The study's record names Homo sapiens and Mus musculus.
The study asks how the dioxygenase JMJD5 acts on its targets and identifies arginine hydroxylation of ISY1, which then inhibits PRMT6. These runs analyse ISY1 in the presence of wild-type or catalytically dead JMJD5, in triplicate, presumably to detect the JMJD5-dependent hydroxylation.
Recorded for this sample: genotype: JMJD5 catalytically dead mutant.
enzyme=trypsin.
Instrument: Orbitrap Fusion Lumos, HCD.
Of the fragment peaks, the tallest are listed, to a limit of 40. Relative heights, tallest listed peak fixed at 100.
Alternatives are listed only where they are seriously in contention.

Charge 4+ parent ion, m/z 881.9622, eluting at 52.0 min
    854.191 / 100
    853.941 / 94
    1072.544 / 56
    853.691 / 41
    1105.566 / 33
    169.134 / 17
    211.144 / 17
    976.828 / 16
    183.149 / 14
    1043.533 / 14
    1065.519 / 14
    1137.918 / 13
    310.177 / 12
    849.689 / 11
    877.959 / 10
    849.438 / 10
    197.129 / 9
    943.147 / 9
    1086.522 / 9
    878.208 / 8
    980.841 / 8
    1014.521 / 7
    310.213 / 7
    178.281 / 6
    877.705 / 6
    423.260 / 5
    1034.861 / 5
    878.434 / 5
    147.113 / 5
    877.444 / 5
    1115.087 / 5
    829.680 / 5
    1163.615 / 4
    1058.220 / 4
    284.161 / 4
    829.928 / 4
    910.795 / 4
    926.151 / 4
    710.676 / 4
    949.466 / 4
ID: LPVSSLTISRLIDNISSREEIDHAEYYLYK - 0.99
Modifications: none; Formula: C158H250N40O51; Calculated mass: 3523.8199 Da; Precursor mass error: -0.0 ppm; Matched intensity: 80%; Cleavages seen: 15 of 29; Protein: Small ribosomal subunit protein mS27 (MRPS27, Q92552); Protein positions: 65-94; Protein's organism: Homo sapiens
Peaks accounted for:
147.113  y1
169.134  internal PV-CO
183.149  a2
197.129  internal PV
211.144  b2
284.161  internal PVS
310.177  y2
310.213  b3
423.260  y3
710.676  y17+++
853.691  y29++++
853.941  y29++++ M+1
854.191  y29++++ M+2
877.705  precursor-NH3++++
877.959  precursor-NH3++++ M+1
878.208  precursor-NH3++++ M+2
878.434  y6
926.151  b25+++
943.147  y23+++
949.466  y7
976.828  y24+++
1014.521  y25+++
1034.861  b27+++
1043.533  y26+++
1065.519  y17++
1086.522  y8
1105.566  y28+++
1137.918  y29+++